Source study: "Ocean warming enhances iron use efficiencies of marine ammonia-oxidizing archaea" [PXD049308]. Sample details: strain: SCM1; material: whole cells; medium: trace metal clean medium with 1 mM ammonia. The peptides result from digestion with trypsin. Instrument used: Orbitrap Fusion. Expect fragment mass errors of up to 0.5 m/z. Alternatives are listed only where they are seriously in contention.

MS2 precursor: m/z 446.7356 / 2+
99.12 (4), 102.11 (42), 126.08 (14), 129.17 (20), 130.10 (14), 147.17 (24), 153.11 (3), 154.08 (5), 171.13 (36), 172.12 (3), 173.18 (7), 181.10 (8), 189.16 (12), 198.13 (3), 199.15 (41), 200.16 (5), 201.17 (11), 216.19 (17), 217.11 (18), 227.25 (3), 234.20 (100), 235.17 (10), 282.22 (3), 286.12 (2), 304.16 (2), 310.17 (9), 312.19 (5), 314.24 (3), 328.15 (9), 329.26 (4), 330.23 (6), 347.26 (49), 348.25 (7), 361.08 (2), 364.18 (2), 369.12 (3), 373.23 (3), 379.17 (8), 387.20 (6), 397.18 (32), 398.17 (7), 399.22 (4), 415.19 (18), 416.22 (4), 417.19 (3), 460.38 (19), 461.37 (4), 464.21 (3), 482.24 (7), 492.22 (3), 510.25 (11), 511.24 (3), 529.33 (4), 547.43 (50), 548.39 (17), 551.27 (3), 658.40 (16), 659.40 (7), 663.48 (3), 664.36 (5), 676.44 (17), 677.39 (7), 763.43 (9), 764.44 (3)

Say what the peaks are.
147.17 = y1+, 234.20 = y2+, 347.26 = y3+, 460.38 = y4+, 547.43 = y5+, 676.44 = y6+, 763.43 = y7+, 217.11 = b2+, 129.17 = y1-H2O+, 216.19 = y2-H2O+, 658.40 = y6-H2O+, 199.15 = b2-H2O+, 328.15 = b3-H2O+, 415.19 = b4-H2O+, 102.11 = a1+, 189.16 = a2+, 416.22 = b4-H2O+ 13C, 461.37 = y4+ 13C, 548.39 = y5+ 13C, 677.39 = y6+ 13C, 764.44 = y7+ 13C

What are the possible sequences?
ESESLISK
How sure: firm, 99%

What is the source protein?
Heat shock protein Hsp20 (Nmar_1708, A9A2S7), residues 70 to 77.

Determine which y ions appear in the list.
y1, y2, y3, y4, y5, y6 and y7.